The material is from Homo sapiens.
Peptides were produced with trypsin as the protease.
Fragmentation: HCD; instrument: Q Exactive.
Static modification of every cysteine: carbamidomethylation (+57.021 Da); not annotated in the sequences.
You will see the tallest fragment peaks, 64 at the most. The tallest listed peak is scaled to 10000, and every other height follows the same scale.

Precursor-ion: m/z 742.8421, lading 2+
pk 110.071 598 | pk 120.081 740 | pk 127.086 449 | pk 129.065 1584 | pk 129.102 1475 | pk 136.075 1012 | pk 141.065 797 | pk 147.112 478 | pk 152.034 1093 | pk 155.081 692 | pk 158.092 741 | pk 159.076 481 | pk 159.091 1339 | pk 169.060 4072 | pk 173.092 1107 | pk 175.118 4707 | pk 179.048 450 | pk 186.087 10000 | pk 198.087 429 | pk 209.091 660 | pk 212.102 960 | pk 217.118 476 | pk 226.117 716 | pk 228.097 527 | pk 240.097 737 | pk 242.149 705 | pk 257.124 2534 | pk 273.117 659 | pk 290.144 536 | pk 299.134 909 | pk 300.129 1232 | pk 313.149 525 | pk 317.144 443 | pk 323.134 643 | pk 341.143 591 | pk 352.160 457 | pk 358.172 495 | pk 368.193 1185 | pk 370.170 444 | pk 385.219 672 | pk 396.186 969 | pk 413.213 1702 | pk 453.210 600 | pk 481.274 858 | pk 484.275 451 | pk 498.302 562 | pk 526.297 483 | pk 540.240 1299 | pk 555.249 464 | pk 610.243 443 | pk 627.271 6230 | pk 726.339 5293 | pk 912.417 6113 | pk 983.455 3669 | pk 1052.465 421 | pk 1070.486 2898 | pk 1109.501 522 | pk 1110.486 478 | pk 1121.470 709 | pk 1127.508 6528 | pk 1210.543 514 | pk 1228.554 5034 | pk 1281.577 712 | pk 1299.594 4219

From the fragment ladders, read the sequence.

Precursor at m/z 742.8421 and 2+, hence neutral mass 1483.670 Da.

From a start of water plus a proton (19.018), the y ions read from the C-terminal end:
y1 175.118: +156.100 = R
y2 290.144: +115.026 = D
y3 453.210: +163.066 = Y
y4 540.240: +87.030 = S
y5 627.271: +87.031 = S
y6 726.339: +99.068 = V
y7 912.417: +186.078 = W
y8 983.455: +71.038 = A
y9 1070.486: +87.031 = S
y10 1127.508: +57.022 = G
y11 1228.554: +101.046 = T
y12 1299.594: +71.040 = A
What remains between the final y ion and the whole peptide (MH+)? 185.08 = perhaps A + N, or G + Q (order unknown)

b series (read from the N-terminus; start 1.007, a proton):
b2 186.087: +185.080 = perhaps A + N, or G + Q (order unknown)
b3 257.124: +71.037 = A
b4 358.172: +101.048 = T

Together the steps give (185.080 Da)ATGSAWVSSYDR, with each open stretch written as its mass.

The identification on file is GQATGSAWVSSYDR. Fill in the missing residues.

185.080 = GQ (calculated 185.080)
Its calculated mass is 1483.669 Da, and the precursor gives 1483.670.

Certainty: very high
Marked peaks: 175.12 y1, 290.14 y2, 453.21 y3, 540.24 y4, 627.27 y5, 726.34 y6, 912.42 y7, 983.46 y8, 1070.49 y9, 1127.51 y10, 1228.55 y11, 1299.59 y12, 186.09 b2, 257.12 b3, 358.17 b4, 273.12 y2-NH3, 610.24 y5-NH3, 1109.50 y10-H2O, 1110.49 y10-NH3, 1210.54 y11-H2O, 1281.58 y12-H2O, 169.06 b2-NH3, 240.10 b3-NH3, 341.14 b4-NH3, 555.25 b7-H2O, 158.09 a2, 141.07 int. TG-H2O, 155.08 int. AT-H2O, 159.08 int. TG, 173.09 int. AT, 317.14 int. ATGS, 136.08 imm(Y), 159.09 imm(W)